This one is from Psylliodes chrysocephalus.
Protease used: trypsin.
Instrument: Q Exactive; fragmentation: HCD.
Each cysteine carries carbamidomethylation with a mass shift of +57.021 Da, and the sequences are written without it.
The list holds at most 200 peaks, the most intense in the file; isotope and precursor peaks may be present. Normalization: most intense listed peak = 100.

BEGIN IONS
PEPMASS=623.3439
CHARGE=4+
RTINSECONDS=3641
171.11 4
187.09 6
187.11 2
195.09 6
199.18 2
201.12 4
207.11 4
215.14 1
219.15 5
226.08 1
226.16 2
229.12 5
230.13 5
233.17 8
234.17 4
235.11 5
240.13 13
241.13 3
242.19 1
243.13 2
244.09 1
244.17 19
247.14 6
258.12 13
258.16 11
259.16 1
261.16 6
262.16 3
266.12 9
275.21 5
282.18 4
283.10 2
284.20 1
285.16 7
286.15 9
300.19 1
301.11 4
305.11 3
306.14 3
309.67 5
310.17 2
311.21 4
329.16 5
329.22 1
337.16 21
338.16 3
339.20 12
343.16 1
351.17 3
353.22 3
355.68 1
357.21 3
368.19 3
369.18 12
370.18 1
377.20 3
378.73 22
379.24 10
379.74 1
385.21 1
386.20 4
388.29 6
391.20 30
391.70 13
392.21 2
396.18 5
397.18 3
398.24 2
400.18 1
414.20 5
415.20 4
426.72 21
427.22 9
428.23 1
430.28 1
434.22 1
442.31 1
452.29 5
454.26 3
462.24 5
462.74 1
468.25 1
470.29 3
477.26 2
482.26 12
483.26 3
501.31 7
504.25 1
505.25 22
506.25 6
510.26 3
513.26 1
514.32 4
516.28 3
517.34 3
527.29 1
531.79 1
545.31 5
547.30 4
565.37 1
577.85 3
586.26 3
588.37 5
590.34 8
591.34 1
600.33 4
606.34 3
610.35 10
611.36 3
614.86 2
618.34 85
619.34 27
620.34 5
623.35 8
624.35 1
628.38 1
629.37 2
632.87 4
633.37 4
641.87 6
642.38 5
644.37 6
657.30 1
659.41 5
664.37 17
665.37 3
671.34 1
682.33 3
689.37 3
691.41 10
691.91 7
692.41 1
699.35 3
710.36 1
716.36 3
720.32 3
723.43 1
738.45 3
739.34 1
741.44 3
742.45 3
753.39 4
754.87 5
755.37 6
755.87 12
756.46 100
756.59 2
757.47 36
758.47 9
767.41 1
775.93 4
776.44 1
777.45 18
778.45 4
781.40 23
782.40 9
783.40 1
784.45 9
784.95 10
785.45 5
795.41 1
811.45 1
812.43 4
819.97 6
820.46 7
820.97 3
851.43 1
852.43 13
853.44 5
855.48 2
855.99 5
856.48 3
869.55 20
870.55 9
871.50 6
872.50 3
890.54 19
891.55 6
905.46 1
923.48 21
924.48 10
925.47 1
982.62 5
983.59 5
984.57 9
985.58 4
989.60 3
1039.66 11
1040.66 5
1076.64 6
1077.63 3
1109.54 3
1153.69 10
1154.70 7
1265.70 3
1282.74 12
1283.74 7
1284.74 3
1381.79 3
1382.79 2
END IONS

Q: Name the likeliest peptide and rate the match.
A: GHAAPALYAAWVENGLIPAAELKK (prob. 99%)

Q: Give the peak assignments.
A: 195.09 b2, 201.12 internal VE-CO, 207.11 internal YA-CO, 215.14 internal EL-CO, 226.08 internal EN-H2O, 229.12 internal VE, 230.13 internal AW-CO, 235.11 internal YA, 240.13 internal AAP, 242.19 internal LK, 243.13 internal EL, 244.09 internal EN, 258.12 internal AW, 258.16 internal WV-CO, 259.16 internal WV-CO isotope, 266.12 b3, 275.21 y2, 282.18 internal PAL, 283.10 internal ENG-H2O, 284.20 internal GLI, 285.16 internal NGL, 286.15 internal WV, 301.11 internal ENG, 306.14 internal YAA, 309.67 b7++, 310.17 b7++ isotope, 329.16 internal AAW, 337.16 b4, 338.16 b4 isotope, 343.16 internal VEN, 353.22 internal APAL, 369.18 internal PAAE, 370.18 internal PAAE isotope, 378.73 y7++, 379.24 y7++ isotope, 379.74 y7++ 2nd isotope, 385.21 internal AAEL, 388.29 y3, 391.20 b8++, 391.70 b8++ isotope, 392.21 b8++ 2nd isotope, 398.24 internal NGLI, 400.18 internal VENG, 414.20 internal ENGL, 415.20 internal WVE, 426.72 b9++, 427.22 b9++ isotope, 428.23 internal AAWV, 434.22 b5, 462.24 b10++, 462.74 b10++ isotope, 477.26 a6, 482.26 internal PAAEL, 483.26 internal PAAEL isotope, 505.25 b6, 516.28 internal PALYA, 517.34 y4, 588.37 y5, 590.34 a7, 591.34 a7 isotope, 600.33 b7-H2O, 610.35 internal PAAELK, 611.36 internal PAAELK isotope, 618.34 b7, 619.34 b7 isotope, 620.34 b7 2nd isotope, 632.87 y12-H2O++, 633.37 y12-NH3++, 641.87 y12++, 659.41 y6, 691.41 y13++, 691.91 y13++ isotope, 692.41 y13++ 2nd isotope, 738.45 y7-H2O, 754.87 b15++, 756.46 y7, 757.47 y7 isotope, 758.47 y7 2nd isotope, 775.93 y14-NH3++, 776.44 y14-NH3++ isotope, 781.40 b8, 782.40 b8 isotope, 783.40 b8 2nd isotope, 784.45 y14++, 784.95 y14++ isotope, 785.45 y14++ 2nd isotope, 811.45 y15-NH3++, 819.97 y15++, 820.46 y15++ isotope, 820.97 y15++ 2nd isotope, 852.43 b9, 855.48 y16++, 869.55 y8, 870.55 y8 isotope, 905.46 b10-H2O, 923.48 b10, 924.48 b10 isotope, 925.47 b10 2nd isotope, 982.62 y9, 1039.66 y10, 1040.66 y10 isotope, 1109.54 b11, 1153.69 y11, 1154.70 y11 isotope, 1265.70 y12-NH3, 1282.74 y12, 1283.74 y12 isotope, 1284.74 y12 2nd isotope, 1381.79 y13, 1382.79 y13 isotope
Looks chimeric with: GLSVLLYGSIPK, 2+, precursor 623.87. Ions: 171.11 b2, 244.17 y2, 470.29 b5, 501.31 y5, 664.37 y6, 777.45 y7, 890.54 y8, 989.60 y9, 1076.64 y10